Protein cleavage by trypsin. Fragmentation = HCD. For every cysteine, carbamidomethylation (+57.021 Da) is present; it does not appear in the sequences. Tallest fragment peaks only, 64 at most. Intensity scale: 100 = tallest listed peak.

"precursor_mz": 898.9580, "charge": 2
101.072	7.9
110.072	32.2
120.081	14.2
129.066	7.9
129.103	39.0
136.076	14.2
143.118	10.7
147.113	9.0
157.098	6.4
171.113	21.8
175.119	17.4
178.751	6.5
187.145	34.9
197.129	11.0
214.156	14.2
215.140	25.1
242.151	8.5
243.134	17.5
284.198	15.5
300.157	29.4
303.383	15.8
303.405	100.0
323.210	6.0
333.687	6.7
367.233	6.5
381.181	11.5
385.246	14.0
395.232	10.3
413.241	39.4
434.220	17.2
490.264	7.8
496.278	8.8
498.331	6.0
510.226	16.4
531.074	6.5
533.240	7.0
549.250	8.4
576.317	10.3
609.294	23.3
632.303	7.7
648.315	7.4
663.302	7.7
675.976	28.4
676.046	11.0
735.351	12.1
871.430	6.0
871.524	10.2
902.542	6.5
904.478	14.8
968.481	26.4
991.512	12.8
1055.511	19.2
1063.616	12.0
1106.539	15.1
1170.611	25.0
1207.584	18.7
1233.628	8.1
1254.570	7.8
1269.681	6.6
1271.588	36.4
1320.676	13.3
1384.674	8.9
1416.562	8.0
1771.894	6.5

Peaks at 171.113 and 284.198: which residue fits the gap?
They sit 113.085 apart, and that matches leucine or isoleucine (L/I) (residue mass 113.084).

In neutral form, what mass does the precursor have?
Applying (m/z − 1.00728) × 2 yields 1795.901 Da.

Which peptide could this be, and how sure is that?
IGIEITDSPYVVESM[Oxidation]K
Conf.: 99%

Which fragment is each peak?
y(1)-H2O = 129.103 | Y immonium = 136.076 | a(2) = 143.118 | y(1) = 147.113 | b(2) = 171.113 | b(3) = 284.198 | internal GIE = 300.157 | y(3) = 381.181 | a(4) = 385.246 | b(4)-H2O = 395.232 | b(4) = 413.241 | y(4) = 510.226 | y(5) = 609.294 | y(7) = 871.430 | y(8)-CH4SO = 904.478 | y(8) = 968.481 | y(9)-CH4SO = 991.512 | y(9) = 1055.511 | y(10)-CH4SO = 1106.539 | b(11)-H2O = 1170.611 | y(11)-CH4SO = 1207.584 | y(11)-NH3 = 1254.570 | b(12)-H2O = 1269.681 | y(11) = 1271.588 | y(12)-CH4SO = 1320.676 | y(12) = 1384.674

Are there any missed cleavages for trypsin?
The peptide contains none.

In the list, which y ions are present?
y1, y3, y4, y5, y7, y8, y9, y11 and y12.

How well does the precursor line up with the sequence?
Error in ppm: +5.6 (calculated m/z 898.9530).